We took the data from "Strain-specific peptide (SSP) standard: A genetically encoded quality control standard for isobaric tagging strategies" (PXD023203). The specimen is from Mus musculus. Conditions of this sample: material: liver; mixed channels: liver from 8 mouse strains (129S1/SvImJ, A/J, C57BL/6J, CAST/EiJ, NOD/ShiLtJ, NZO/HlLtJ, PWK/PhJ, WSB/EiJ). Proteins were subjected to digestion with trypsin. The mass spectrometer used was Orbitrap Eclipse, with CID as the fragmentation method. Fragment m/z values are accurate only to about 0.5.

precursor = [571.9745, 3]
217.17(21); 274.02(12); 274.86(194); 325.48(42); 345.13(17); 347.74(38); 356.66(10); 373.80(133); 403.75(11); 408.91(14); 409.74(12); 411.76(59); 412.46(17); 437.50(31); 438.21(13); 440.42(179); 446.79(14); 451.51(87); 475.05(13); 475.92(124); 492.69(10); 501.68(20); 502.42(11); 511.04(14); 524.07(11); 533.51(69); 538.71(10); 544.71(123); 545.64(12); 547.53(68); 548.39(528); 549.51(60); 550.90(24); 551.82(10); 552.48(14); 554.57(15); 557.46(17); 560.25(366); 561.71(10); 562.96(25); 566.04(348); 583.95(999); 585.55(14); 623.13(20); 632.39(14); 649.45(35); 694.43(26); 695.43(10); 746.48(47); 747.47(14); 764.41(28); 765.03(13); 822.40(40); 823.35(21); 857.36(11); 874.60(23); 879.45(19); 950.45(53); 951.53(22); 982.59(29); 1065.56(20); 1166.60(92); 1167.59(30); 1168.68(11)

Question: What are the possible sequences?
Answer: (tmtpro)-M(ox)NQQGADTPK(tmtpro)
Probability: 0.99

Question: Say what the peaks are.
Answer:
| m/z | ion |
|---|---|
| 274.86 | y2++ |
| 373.80 | y4-H2O++ |
| 411.76 | b4++ |
| 440.42 | b5++ |
| 451.51 | y1 |
| 475.92 | b6++ |
| 533.51 | b7++ |
| 548.39 | y2 |
| 549.51 | y2 iso1 |
| 566.04 | prec-H2O+++ |
| 583.95 | b8++ |
| 649.45 | y3 |
| 694.43 | b3 |
| 695.43 | b3 iso1 |
| 746.48 | y4-H2O |
| 747.47 | y4-H2O iso1 |
| 764.41 | y4 |
| 822.40 | b4 |
| 823.35 | b4 iso1 |
| 874.60 | y6-H2O |
| 879.45 | b5 |
| 950.45 | b6 |
| 951.53 | b6 iso1 |
| 1166.60 | b8 |
| 1167.59 | b8 iso1 |

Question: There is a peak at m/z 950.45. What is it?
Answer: The peak at m/z 950.45 is the ion b6, which here means the first 6 residues (MNQQGA), charge 1+.